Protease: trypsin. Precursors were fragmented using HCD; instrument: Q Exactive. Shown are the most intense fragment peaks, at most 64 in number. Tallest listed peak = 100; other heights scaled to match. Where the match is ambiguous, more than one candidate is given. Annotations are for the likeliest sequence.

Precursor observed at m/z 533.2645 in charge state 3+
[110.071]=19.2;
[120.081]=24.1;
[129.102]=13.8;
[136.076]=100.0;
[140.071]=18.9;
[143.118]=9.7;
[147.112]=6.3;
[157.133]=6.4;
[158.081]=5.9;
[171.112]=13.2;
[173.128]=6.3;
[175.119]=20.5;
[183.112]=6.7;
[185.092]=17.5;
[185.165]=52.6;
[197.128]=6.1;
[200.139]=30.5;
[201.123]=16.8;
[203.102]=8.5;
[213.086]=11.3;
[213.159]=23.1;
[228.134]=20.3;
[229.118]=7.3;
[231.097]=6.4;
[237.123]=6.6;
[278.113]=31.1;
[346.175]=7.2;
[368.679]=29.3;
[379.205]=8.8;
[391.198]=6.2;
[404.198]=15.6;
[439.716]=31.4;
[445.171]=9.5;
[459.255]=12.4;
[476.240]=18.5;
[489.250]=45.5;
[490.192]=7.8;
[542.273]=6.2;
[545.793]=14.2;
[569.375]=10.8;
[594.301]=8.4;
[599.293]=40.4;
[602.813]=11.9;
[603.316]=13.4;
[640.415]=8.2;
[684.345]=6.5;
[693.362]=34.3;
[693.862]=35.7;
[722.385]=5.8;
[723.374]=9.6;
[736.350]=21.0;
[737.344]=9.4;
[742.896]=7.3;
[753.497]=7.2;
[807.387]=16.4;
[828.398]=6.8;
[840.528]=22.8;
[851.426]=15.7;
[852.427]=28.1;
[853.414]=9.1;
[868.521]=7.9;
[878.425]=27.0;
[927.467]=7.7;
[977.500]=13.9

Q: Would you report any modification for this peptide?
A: The answer is no.

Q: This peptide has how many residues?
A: Residue count: 14.

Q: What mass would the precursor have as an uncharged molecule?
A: Evaluating 3 × (m/z − 1.00728) gives 1596.772 Da.

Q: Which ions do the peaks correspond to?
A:
175.119 y1
379.205 y3
542.273 y4
599.293 y5
736.350 y6
368.679 y6^2+
807.387 y7
404.198 y7^2+
878.425 y8
439.716 y8^2+
977.500 y9
489.250 y9^2+
545.793 y10^2+
602.813 y11^2+
684.345 y12^2+
231.097 b2
594.301 y11-NH3^2+
213.086 b2-H2O
490.192 b4-H2O
203.102 a2
143.118 internal VA-CO
171.112 internal VA
185.165 internal IV-CO
200.139 internal NI-CO
213.159 internal IV
228.134 internal NI
278.113 internal YN
391.198 internal YNI
110.071 imm H
120.081 imm F
136.076 imm Y
603.316 y11^2+ isotope

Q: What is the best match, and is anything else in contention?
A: ETYNIVAAHGYFGR
Reliability: very strong, 99%

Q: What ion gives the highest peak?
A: The signal at m/z 136.076 corresponds to imm Y, namely the immonium ion of tyrosine.

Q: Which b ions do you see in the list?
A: b2.